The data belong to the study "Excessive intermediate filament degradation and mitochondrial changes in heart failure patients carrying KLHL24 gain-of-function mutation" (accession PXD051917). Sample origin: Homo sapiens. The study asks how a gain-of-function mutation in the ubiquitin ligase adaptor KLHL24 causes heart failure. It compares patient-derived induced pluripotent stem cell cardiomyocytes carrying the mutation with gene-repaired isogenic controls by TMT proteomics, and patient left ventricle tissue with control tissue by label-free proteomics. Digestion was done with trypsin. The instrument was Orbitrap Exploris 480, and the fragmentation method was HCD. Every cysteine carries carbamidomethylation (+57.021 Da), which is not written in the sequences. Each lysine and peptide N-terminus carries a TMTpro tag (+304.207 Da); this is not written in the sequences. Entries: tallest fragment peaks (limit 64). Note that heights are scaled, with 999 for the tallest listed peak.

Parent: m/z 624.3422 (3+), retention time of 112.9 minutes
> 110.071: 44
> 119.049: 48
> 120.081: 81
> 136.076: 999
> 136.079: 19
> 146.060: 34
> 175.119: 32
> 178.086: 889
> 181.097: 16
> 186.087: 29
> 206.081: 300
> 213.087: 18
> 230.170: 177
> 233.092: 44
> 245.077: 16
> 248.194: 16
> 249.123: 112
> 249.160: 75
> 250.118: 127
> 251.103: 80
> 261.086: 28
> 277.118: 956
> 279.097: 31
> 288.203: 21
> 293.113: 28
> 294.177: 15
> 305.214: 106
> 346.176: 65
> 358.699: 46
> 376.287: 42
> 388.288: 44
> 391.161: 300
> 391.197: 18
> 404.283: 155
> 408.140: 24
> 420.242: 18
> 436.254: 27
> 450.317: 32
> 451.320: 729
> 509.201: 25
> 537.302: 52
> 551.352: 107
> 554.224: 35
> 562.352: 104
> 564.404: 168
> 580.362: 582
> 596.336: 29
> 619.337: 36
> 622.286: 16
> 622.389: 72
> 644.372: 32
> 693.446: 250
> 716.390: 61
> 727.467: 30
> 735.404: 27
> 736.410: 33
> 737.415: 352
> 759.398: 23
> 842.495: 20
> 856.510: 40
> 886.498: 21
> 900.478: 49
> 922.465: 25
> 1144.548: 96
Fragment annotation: y1 +K = 451.320, y2 +I = 564.404, y3 +Y = 727.467, y4 +D = 842.495, b1 +V = 404.283, b2 +F = 551.352, b3 +A = 622.389, b4 +D = 737.415, b5 +Y = 900.478, b7 +ED = 1144.548, a1 = 376.287, int. DYE = 408.140, imm F = 120.081, imm Y = 136.076, cleaved tag = 305.214
Peptide: VFADYEDYIK (confidence 0.99)
Theoretical neutral mass: 1870.0010 Da | Mass error: +2.0 ppm | Backbone bonds with an ion: 9 of 9 | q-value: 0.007 | Organism: Homo sapiens | Observed mass: 1870.005 Da | Order taken from the database: none